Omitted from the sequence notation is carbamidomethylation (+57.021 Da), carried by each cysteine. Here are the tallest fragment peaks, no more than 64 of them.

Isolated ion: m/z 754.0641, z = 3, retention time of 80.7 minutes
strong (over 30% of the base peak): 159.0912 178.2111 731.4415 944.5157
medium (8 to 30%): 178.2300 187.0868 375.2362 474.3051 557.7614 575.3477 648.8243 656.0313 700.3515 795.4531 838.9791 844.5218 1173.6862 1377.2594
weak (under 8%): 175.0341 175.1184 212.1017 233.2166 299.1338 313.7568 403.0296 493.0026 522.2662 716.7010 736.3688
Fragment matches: 159.09 is imm. W, 944.52 is y17^2, 731.44 is y7, 795.45 is y14^2, 844.52 is y8, 1173.69 is y10, 575.35 is y5, 838.98 is y15^2, 375.24 is y3, 474.31 is y4, 299.13 is internal PNS, 212.10 is internal PN, 175.12 is y1
Rank 1: EGWPNSPYGVSK(gg)LGVTVLSR (confidence 99%)
Modified residues: a diglycine remnant of ubiquitin on K12
Calculated monoisotopic mass: 2259.1648 Da
Matched intensity: 53%
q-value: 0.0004
Protein's organism: Homo sapiens
Observed mass: 2259.170 Da

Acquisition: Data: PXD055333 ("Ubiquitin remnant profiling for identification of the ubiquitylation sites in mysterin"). Material from Homo sapiens was analysed. Sample details: strain: HEK293T; material: cells; genotype: mysterin RING finger mutant (H4014N) overexpression; extract: K-ε-GG ubiquitin remnant peptide enrichment. Digestion was done with trypsin. Measured on Orbitrap Fusion Lumos (HCD).